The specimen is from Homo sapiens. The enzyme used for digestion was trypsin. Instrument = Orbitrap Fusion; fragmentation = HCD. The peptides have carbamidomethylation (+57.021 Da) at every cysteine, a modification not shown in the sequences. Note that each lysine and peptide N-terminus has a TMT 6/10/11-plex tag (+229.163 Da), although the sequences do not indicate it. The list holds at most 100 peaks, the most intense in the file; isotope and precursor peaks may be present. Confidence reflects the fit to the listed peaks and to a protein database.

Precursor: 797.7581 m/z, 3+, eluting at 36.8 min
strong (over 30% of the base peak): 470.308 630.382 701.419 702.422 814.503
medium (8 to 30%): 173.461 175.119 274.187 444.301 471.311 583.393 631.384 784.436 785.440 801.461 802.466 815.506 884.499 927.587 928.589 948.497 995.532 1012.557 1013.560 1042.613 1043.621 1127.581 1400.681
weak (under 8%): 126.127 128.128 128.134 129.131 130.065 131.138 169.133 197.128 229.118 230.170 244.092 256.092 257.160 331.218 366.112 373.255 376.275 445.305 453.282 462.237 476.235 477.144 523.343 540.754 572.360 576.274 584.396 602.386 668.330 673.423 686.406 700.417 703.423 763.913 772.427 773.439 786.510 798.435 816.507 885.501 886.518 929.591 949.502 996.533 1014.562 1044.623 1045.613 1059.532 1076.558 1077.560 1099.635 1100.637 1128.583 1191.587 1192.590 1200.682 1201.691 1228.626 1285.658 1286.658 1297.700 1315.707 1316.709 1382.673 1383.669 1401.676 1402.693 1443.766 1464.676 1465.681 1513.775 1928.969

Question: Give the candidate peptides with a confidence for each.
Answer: TLWAILDGTDQM[Oxidation]W[Dioxidation]LPVVR (fairly confident)

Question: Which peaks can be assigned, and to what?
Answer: 701.419: b4+, 470.308: y4+, 814.503: b5+, 702.422: b4+ isotope, 630.382: b3+, 815.506: b5+ isotope, 1042.613: b7+, 927.587: b6+, 175.119: y1+, 471.311: y4+ isotope, 801.461: y6+, 444.301: b2+, 583.393: y5+, 884.499: y7-CH4SO+, 784.436: y6-NH3+, 274.187: y2+, 928.589: b6+ isotope, 1043.621: b7+ isotope, 1127.581: y9-CH4SO+, 948.497: y7+, 1012.557: y8-CH4SO+, 802.466: y6+ isotope, 785.440: y6-NH3+ isotope, 1400.681: y12-CH4SO+, 1013.560: y8-CH4SO+ isotope, 631.384: b3+ isotope, 1128.583: y9-CH4SO+ isotope, 1191.587: y9+, 1076.558: y8+, 1401.676: y12-CH4SO+ isotope, 1315.707: b10+, 331.218: b1+, 1099.635: b8+, 885.501: y7-CH4SO+ isotope, 1285.658: y11-CH4SO+, 949.502: y7+ isotope, 816.507: b5+ 2nd isotope, 703.423: b4+ 2nd isotope, 786.510: a5+, 1192.590: y9+ isotope, 602.386: a3+, 1077.560: y8+ isotope, 1286.658: y11-CH4SO+ isotope, 230.170: intact tag, 453.282: y4-NH3+, 229.118: internal LD, 1464.676: y12+, 1059.532: y8-NH3+, 197.128: internal PV, 673.423: a4+, 128.134: reporter ion, 1044.623: b7+ 2nd isotope, 257.160: y2-NH3+, 1297.700: b10-H2O+, 1228.626: y10-CH4SO+, 1200.682: b9+, 584.396: y5+ isotope, 244.092: internal DQ, 445.305: b2+ isotope, 131.138: reporter ion, 929.591: b6+ 2nd isotope, 1201.691: b9+ isotope, 128.128: reporter ion, 169.133: internal PV-CO, 129.131: reporter ion, 1465.681: y12+ isotope, 1014.562: y8-CH4SO+ 2nd isotope, 126.127: reporter ion, 373.255: y3+, 1443.766: b11+, 1316.709: b10+ isotope, 1100.637: b8+ isotope, 366.112: internal M[Oxidation]W[Dioxidation]

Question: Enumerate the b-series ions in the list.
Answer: b1, b2, b3, b4, b5, b6, b7, b8, b9, b10 and b11.

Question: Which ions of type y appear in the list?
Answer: y1, y2, y3, y4, y5, y6, y7, y8, y9 and y12.